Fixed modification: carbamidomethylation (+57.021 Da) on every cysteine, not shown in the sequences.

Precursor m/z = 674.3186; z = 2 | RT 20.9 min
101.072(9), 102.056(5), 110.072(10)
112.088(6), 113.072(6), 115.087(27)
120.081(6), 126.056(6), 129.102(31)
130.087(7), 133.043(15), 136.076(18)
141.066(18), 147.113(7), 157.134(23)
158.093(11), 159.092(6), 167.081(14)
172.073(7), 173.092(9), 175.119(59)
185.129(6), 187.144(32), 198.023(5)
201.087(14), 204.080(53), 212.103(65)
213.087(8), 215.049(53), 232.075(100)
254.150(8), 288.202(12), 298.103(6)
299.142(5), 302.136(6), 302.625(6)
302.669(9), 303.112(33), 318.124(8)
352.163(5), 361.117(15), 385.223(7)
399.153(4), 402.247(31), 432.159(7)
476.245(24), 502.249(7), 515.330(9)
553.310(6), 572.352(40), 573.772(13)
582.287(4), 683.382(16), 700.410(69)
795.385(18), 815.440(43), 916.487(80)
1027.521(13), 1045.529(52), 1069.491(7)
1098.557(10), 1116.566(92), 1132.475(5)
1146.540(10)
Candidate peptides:
1. ACAETDQGINLR (99%)
PTMs: only the fixed ones; Elemental formula: C53H90N18O21S; Calculated mass: 1346.6249 Da; Precursor mass error: -1.6 ppm; Explained intensity: 62%; Bond coverage: 10 of 11; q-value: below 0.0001; Source protein: S-formylglutathione hydrolase (EmuJ_000438400, A0A068XXJ5); Species: Echinococcus multilocularis
Peak annotations:
y1: 175.119
y2: 288.202
y3: 402.247
y4: 515.330
y5: 572.352
y6: 700.410
y7: 815.440
y8: 916.487
y9: 1045.529
y10: 1116.566
b2: 232.075
b3: 303.112
b4: 432.159
y1-NH3: 158.093
y3-NH3: 385.223
y6-NH3: 683.382
y9-H2O: 1027.521
y10-H2O: 1098.557
a2: 204.080
int(AE-CO): 173.092
int(AE): 201.087
int(AET): 302.136
int(CAE): 361.117
imm Q: 101.072
imm E: 102.056
imm R-NH3: 112.088
imm C(cam): 133.043

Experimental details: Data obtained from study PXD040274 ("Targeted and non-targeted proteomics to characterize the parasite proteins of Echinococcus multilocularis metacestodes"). Taxon: Echinococcus multilocularis. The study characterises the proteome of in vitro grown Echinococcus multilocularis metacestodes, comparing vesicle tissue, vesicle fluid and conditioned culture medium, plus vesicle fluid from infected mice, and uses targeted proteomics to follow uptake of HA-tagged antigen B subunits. Sample details: material: metacestode vesicle tissue; method: nanoLC C18, Q Exactive, data-dependent label-free. The protease used was trypsin. The fragmentation method was HCD.